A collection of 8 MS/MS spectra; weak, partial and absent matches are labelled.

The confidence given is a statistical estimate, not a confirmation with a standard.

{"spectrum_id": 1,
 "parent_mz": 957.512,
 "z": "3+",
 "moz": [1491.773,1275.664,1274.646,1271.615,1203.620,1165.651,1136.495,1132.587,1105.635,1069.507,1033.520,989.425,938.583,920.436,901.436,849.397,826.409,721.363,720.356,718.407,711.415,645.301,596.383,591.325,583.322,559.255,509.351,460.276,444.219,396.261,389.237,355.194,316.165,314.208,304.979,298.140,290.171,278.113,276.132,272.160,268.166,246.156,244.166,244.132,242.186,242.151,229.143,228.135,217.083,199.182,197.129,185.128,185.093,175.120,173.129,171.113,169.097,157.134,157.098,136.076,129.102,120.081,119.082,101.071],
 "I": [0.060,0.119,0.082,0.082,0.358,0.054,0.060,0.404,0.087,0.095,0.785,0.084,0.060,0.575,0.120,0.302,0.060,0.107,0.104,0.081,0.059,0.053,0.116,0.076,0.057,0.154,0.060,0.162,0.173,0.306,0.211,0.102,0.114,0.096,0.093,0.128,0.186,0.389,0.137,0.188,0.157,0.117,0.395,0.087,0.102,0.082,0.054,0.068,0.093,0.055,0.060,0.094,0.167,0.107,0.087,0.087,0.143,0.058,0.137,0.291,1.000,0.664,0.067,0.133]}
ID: IDLSLKPGLPAFQDTAAVLAEEMAVE(+14.02)K (confidence 40%)
Ion assignments: 101.071 immonium Q | 120.081 immonium F | 129.102 y1-H2O | 242.151 int AAV | 268.166 int PGL | 272.160 y2-H2O | 290.171 y2 | 314.208 a3 | 316.165 int PAF | 389.237 y3 | 396.261 int LKPG | 444.219 int PAFQ | 460.276 y4 | 583.322 int PGLPAF | 720.356 y6 | 849.397 y7 | 920.436 y8 | 1033.520 y9 | 1132.587 y10 | 1203.620 y11 | 1274.646 y12

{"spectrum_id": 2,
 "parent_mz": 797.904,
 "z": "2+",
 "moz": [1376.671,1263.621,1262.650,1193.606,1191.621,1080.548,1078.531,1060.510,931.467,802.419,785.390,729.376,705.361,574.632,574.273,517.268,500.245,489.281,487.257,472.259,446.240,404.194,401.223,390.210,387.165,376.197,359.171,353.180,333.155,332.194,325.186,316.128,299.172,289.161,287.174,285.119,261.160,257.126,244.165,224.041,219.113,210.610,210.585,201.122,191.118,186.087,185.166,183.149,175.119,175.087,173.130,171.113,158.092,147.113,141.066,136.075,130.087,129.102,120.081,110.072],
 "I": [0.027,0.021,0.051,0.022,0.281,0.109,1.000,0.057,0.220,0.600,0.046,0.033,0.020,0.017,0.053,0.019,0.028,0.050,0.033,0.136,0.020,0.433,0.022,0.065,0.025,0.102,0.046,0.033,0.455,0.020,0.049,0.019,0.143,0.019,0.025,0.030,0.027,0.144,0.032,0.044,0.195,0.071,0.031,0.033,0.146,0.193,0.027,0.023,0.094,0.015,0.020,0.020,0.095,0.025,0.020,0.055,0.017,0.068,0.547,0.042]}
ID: FANAIFEPLW(+15.99)TNR (confidence 75%)
Ion assignments: 120.081 immonium F | 158.092 y1-NH3 | 175.119 y1 | 186.087 int AN | 191.118 a2 | 219.113 b2 | 257.126 int ANA | 261.160 int IF | 289.161 y2 | 299.172 int NAI | 316.128 b3-NH3 | 332.194 int AIF | 333.155 b3 | 376.197 a4 | 387.165 b4-NH3 | 390.210 y3 | 404.194 b4 | 446.240 int NAIF | 487.257 int IFEP | 489.281 a5 | 500.245 b5-NH3 | 517.268 b5 | 574.273 y4-H2O | 705.361 y5 | 785.390 y6-NH3 | 802.419 y6 | 931.467 y7 | 1060.510 y8-H2O | 1078.531 y8 | 1191.621 y9 | 1262.650 y10 | 1376.671 y11

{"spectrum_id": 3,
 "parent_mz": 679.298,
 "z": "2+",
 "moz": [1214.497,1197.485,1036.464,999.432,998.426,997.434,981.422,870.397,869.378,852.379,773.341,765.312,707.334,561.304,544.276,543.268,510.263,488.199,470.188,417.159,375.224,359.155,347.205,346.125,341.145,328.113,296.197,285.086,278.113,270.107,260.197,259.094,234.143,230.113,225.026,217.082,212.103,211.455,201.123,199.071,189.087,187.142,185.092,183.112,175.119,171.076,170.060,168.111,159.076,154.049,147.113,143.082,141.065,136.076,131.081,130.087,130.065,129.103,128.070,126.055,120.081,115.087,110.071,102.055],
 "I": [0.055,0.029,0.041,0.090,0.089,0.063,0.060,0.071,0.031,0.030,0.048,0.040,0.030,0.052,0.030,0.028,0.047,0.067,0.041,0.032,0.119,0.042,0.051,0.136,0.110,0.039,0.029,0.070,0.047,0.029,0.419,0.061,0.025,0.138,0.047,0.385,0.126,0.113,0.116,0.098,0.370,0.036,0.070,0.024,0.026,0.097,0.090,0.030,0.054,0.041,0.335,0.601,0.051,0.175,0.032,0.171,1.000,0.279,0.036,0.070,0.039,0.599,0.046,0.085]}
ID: no peptide assigned

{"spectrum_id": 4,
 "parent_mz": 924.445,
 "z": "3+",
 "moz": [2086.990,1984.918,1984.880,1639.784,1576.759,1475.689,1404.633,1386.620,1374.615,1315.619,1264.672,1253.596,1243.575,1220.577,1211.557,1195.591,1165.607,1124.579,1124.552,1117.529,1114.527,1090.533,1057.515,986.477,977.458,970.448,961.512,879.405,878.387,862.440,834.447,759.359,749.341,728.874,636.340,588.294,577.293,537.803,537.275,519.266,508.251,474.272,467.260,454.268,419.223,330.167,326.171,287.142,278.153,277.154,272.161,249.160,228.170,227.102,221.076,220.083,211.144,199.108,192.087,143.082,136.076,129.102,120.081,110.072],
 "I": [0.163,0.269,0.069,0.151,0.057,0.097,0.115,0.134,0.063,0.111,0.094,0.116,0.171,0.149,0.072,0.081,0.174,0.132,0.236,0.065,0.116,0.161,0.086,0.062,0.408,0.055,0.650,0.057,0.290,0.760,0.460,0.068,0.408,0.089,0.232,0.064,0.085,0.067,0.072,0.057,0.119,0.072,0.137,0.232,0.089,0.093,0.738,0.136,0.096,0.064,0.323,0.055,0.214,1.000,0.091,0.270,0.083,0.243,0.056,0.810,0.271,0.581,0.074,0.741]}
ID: LADC[+71.0371]SSKDPSISELYIVEGDSAGGSAK selected as M+1 (confidence 90%)
Ion assignments: 129.102 y1-H2O | 136.076 immonium Y | 272.161 a3 | 419.223 y5 | 577.293 y7 | 749.341 y9 | 759.359 b14^2 | 878.387 y10 | 977.458 y11 | 1090.533 y12 | 1253.596 y13 | 1386.620 b13-H2O | 1404.633 b13

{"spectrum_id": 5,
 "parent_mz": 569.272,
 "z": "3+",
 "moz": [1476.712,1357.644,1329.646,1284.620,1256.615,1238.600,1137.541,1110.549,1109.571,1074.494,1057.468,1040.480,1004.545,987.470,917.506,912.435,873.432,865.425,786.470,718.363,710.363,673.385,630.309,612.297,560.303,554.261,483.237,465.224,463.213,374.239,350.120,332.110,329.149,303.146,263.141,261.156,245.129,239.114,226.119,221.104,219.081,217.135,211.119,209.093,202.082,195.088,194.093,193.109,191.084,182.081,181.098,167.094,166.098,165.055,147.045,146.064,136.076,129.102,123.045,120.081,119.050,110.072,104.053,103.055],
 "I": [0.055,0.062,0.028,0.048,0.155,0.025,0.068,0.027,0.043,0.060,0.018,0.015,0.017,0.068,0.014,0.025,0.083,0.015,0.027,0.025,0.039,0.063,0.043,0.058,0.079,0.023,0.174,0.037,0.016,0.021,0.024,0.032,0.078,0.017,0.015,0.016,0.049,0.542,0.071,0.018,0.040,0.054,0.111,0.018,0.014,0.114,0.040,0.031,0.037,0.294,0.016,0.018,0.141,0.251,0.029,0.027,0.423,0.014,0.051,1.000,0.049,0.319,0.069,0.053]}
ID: unidentified

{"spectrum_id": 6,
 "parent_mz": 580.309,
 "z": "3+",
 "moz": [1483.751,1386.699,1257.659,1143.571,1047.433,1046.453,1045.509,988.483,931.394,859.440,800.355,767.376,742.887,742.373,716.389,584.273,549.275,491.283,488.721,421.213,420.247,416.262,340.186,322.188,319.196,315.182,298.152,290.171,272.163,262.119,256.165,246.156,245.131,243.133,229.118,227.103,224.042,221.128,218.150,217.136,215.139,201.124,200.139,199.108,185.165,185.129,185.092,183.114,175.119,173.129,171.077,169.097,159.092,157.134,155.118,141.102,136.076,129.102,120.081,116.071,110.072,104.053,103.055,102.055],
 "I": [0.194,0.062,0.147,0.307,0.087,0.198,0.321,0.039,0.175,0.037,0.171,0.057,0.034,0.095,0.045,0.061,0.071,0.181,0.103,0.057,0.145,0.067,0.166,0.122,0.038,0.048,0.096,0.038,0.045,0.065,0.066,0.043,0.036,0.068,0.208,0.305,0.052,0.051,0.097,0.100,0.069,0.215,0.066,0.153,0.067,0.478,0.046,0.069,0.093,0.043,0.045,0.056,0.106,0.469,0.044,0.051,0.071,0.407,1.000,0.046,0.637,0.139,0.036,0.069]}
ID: ALAPEIVGEE(+14.02)HYAVAR (confidence 80%); or ALAPEIVGE(+14.02)EHYAVAR (confidence 5%)
Ion assignments for the leading candidate: 102.055 immonium E | 110.072 immonium H | 136.076 immonium Y | 157.134 a2 | 175.119 y1 | 185.129 b2 | 246.156 y2 | 256.165 b3 | 340.186 int PEI | 416.262 y4 | 716.389 y6 | 742.373 y13^2 | 859.440 y7 | 988.483 y8 | 1045.509 y9 | 1257.659 y11 | 1386.699 y12 | 1483.751 y13

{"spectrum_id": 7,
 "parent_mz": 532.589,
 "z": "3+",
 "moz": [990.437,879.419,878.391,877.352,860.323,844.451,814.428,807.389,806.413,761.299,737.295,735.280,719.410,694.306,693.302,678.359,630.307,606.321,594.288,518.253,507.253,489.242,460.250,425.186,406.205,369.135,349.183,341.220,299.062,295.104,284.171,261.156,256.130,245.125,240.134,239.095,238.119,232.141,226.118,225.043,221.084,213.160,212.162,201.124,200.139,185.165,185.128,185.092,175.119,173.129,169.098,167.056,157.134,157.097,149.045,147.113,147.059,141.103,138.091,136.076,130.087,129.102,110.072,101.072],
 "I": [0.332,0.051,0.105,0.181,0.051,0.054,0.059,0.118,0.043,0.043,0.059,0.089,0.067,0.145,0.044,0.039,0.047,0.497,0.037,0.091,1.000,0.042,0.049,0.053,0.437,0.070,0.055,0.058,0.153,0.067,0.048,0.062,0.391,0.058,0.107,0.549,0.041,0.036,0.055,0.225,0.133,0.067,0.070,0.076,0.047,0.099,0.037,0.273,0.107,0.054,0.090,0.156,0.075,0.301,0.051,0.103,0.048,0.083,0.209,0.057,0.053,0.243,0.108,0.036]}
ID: MEQN[+0.9840]KC[+71.0371]ALVTGSSR (confidence 65%); or MEQ[+0.9840]NKC[+71.0371]ALVTGSSR (confidence 20%)
Ion assignments for the leading candidate: 101.072 immonium Q | 175.119 y1 | 245.125 y2-NH3 | 349.183 y3 | 406.205 y4 | 489.242 y5-H2O | 507.253 y5 | 606.321 y6 | 719.410 y7 | 860.323 b7-NH3 | 877.352 b7 | 990.437 b8

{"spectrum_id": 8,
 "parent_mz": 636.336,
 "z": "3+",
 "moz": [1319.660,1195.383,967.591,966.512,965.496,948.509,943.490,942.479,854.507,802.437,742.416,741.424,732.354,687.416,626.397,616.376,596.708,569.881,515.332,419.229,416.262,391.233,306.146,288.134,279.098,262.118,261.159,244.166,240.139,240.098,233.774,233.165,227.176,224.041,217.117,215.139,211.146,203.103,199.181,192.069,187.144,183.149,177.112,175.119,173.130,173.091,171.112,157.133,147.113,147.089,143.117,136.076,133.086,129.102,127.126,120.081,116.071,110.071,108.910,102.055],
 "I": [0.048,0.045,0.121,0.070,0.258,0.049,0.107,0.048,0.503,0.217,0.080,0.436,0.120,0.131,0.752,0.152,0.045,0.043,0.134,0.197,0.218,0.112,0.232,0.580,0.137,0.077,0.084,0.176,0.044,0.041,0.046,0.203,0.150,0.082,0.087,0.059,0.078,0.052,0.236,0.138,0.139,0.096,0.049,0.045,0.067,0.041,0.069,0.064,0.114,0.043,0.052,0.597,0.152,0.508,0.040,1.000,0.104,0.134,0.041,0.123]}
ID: ILENFDPIYDATVVQR(+14.02) (confidence 60%)
Ion assignments: 102.055 immonium E | 120.081 immonium F | 136.076 immonium Y | 199.181 a2 | 227.176 b2 | 416.262 y3 | 515.332 y4 | 616.376 y5 | 687.416 y6 | 732.354 b6 | 802.437 y7 | 942.479 b8 | 965.496 y8

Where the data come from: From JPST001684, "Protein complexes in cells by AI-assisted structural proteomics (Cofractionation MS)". In terms of species, the sample is from Bacillus subtilis subsp. subtilis str. 168. Proteins were proteolysed with trypsin. The peptides were measured on Q Exactive.